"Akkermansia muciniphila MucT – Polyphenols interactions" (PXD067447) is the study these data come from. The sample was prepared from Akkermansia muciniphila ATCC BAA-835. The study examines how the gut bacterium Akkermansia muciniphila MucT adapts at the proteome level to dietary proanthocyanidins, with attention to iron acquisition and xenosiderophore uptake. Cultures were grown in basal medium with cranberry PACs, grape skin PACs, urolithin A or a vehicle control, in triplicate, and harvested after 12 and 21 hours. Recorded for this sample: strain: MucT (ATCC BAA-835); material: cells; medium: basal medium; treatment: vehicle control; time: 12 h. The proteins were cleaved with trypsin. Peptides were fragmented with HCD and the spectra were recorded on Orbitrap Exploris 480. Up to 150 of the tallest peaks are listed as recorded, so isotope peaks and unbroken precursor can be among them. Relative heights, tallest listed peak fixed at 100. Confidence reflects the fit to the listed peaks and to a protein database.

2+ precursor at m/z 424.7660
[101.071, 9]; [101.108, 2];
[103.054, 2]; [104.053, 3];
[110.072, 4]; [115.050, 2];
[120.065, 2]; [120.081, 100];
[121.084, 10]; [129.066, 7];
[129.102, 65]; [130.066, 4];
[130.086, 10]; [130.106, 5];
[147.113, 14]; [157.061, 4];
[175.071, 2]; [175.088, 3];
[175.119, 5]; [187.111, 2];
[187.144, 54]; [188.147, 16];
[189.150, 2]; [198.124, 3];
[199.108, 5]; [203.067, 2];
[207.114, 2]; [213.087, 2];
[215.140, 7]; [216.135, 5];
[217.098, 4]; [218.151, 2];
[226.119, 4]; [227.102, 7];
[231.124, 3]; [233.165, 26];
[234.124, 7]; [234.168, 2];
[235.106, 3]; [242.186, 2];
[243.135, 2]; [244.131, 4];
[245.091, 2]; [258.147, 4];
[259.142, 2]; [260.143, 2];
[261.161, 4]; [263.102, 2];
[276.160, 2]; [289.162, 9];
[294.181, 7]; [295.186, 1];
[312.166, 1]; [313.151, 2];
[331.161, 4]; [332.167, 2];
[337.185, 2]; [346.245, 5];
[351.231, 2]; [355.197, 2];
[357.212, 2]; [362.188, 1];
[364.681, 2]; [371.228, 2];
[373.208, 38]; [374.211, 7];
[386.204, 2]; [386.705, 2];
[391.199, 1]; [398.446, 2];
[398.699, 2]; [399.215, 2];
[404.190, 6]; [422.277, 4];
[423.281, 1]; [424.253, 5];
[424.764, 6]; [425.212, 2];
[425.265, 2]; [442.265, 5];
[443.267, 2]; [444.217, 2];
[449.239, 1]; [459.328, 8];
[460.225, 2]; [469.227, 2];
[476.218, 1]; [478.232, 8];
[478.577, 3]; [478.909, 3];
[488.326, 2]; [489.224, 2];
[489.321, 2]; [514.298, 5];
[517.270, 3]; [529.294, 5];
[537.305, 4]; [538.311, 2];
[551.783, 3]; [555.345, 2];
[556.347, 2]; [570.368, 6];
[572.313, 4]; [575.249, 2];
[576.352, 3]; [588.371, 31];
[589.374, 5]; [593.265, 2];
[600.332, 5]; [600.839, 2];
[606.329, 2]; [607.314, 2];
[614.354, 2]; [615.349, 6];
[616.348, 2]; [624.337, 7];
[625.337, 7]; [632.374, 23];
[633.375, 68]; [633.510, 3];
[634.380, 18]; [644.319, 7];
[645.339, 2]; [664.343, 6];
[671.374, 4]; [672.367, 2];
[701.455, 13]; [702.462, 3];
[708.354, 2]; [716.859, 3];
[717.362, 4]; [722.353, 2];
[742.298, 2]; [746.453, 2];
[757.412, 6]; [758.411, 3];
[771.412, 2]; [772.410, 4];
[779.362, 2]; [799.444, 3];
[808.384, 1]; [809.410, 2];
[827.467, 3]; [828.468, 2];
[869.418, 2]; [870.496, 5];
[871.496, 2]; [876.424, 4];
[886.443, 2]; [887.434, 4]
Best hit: FLELKAK, probability 0.99
Mods: none | Elemental formula: C41H69N9O10 | Calculated monoisotopic mass: 847.5167 Da | Error: +0.8 ppm | Matched intensity: 35% | Backbone bonds with an ion: 6 of 6 | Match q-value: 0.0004 | Protein's organism: Akkermansia muciniphila | Neutral mass: 847.517 Da | Order taken from the database: none
Fragment matches:
imm(K) 101.11
imm(F) 120.08
imm(F) iso1 121.08
y1-H2O 129.10
y1-NH3 130.09
y1-H2O iso1 130.11
y1 147.11
y2 218.15
a2 233.17
a2 iso1 234.17
b2 261.16
y3 346.25
y6^2 351.23
int(ELK) 371.23
parent^2 424.76
parent^2 iso1 425.27
int(ELKA) 442.27
int(ELKA) iso1 443.27
y4 459.33
y5 588.37
y5 iso1 589.37
b5-NH3 614.35
y6 701.46
y6 iso1 702.46
Probable co-eluting peptide: MKHPDFLDNR, 3+, precursor 424.88. Ions: y1 175.12, b2 260.14, y2 289.16, y3 404.19, y4 517.27, y5 664.34, y7 876.42